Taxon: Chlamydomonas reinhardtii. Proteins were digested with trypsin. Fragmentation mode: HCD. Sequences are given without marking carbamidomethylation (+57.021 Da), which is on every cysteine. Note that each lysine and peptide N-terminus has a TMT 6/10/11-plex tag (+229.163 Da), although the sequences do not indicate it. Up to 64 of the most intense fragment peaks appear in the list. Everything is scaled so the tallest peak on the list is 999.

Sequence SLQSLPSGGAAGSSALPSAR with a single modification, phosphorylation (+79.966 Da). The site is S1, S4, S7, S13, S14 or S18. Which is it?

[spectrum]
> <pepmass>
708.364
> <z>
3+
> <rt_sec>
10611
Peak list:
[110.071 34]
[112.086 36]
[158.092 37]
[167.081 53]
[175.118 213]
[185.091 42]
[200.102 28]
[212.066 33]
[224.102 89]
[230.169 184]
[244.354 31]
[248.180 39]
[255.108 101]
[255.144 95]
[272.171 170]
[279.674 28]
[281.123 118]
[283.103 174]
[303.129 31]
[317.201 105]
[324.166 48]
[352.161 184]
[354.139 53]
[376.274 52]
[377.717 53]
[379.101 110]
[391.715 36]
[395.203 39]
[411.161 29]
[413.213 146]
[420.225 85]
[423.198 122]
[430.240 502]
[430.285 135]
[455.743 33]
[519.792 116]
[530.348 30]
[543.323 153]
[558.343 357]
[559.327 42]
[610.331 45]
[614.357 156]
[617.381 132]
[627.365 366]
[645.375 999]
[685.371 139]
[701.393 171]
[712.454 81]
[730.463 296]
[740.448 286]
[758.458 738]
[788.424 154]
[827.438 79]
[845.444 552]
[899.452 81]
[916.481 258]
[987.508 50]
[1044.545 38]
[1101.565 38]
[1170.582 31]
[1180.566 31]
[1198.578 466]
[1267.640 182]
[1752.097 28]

The residue carrying it is S7: SLQSLPS[Phospho]GGAAGSSALPSAR. It is S7, and not S4, that fits b4 at 645.375 and b5 at 758.458. ion(s): b3 at 558.343, b4 at 645.375 and b5 at 758.458 | fits: S7 | does not fit: S1. Supporting ion data: y8 at 788.424, y9 at 845.444 and y10 at 916.481. Fit: S7, not S13.

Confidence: firm, 99%
Marked peaks: imm(R-NH3) = 112.086, y1-NH3 = 158.092, int(PS-H2O) = 167.081, y1 = 175.118, int(PS) = 185.091, int(GAA) = 200.102, whole tag = 230.169, int(AGSS) = 303.129, b1 = 317.201, int(PS[Phospho]GG) = 379.101, y4-NH3 = 413.213, y4 = 430.240, b2 = 430.285, a3 = 530.348, y5 = 543.323, b3 = 558.343, y6 = 614.357, a4 = 617.381, b4-H2O = 627.365, b4 = 645.375, y7 = 701.393, a5 = 730.463, b5-H2O = 740.448, b5 = 758.458, y8 = 788.424, y9-H2O = 827.438, y9 = 845.444, y10-NH3 = 899.452, y10 = 916.481, y12 = 1044.545, y13 = 1101.565, y14-H3PO4 = 1170.582, y15-H3PO4 = 1267.640